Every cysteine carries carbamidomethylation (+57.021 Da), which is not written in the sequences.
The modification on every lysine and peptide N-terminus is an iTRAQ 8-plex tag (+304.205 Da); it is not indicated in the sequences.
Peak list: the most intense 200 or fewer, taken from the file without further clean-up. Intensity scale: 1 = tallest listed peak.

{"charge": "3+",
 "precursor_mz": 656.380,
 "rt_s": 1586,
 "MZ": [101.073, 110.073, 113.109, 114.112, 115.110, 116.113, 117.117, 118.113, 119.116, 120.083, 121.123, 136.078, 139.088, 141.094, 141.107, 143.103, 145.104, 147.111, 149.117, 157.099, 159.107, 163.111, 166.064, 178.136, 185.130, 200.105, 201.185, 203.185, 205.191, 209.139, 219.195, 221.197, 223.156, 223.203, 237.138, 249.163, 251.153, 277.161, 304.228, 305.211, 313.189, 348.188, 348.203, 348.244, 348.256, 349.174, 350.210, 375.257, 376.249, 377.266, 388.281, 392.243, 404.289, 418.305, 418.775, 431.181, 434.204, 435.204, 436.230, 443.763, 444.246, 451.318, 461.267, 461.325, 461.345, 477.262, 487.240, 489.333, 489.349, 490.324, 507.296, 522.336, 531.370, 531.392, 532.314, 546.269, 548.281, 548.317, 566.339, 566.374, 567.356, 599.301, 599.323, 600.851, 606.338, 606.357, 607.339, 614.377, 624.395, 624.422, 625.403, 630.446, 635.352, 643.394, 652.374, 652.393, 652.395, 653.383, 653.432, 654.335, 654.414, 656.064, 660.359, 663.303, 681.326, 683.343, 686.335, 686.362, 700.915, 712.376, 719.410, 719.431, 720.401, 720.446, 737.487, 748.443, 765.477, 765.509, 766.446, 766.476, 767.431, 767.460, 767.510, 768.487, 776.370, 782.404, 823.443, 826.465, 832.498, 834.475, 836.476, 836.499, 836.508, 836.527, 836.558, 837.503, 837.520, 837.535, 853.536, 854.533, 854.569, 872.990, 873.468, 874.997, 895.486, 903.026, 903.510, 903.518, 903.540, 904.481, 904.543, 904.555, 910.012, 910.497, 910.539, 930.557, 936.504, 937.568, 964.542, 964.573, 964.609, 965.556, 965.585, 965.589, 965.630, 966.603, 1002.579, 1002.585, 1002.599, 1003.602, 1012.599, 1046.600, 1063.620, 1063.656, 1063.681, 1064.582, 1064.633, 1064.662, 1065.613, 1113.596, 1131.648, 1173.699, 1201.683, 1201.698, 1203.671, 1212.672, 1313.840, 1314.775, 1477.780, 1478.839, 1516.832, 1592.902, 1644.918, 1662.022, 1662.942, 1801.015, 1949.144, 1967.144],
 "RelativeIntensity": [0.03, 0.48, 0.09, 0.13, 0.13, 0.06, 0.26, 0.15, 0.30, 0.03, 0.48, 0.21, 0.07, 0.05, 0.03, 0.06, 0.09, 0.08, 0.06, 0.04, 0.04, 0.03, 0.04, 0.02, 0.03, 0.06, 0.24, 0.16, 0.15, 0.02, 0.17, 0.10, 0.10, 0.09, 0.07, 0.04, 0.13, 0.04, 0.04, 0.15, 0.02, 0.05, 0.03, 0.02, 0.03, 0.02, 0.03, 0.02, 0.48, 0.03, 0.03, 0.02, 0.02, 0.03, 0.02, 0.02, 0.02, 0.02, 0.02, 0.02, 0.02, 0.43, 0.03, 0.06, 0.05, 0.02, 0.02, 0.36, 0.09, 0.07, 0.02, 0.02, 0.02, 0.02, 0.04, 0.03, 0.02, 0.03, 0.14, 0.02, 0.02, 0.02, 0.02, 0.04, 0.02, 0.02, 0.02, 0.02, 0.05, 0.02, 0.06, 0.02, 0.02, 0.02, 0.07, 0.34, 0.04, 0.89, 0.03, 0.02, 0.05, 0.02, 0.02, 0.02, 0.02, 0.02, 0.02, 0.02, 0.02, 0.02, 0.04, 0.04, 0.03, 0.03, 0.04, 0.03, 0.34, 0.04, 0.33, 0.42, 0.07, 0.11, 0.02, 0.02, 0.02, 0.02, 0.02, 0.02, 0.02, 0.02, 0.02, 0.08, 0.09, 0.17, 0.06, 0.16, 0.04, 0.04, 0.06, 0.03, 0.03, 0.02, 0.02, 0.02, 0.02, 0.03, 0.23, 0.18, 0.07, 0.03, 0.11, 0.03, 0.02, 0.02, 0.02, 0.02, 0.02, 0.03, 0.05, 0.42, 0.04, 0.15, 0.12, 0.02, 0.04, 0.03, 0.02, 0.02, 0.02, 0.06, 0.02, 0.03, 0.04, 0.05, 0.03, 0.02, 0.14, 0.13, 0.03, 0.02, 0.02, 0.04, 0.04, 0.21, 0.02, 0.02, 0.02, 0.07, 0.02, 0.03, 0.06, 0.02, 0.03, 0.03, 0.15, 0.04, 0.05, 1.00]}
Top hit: ALYLAQVHLSDK isolated at M+1
Certainty: low, 60%
Lower-ranked matches: ALYLAQ[+0.9840]VHLSDK - very low, 25%
The extra dalton could be deamidation or an isotope peak.
Matched peaks, assuming the first: immonium H 110.073, reporter ion 113.109, reporter ion 114.112, reporter ion 115.110, reporter ion 116.113, reporter ion 117.117, reporter ion 118.113, reporter ion 119.116, immonium Y 136.078, tag ion 305.211, int(LAQ) 313.189, a1 348.256, b1 376.249, int(AQVH) 436.230, y1 451.318, a2 461.345, b2 489.333, y2 566.339, b8^2 600.851, a3 624.395, a3 iso1 625.403, b3 652.395, y3 653.383, b10^2 700.915, a4 737.487, y4-18 748.443, b4 765.477, y4 766.476, b5 836.527, y5 903.518, b6 964.573, b6 iso1 965.585, y6 1002.585, b7-17 1046.600, b7 1063.656, y7-17 1113.596, y8 1201.683, y9 1314.775

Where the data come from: The sample was sourced from Arachis hypogaea. The sample: run type: fraction series; material: shell; extract: high-pH reversed-phase peptide fraction; itraq channels: mixed treatment conditions. Peptides were generated by digestion with trypsin. Instrument used: TripleTOF 5600.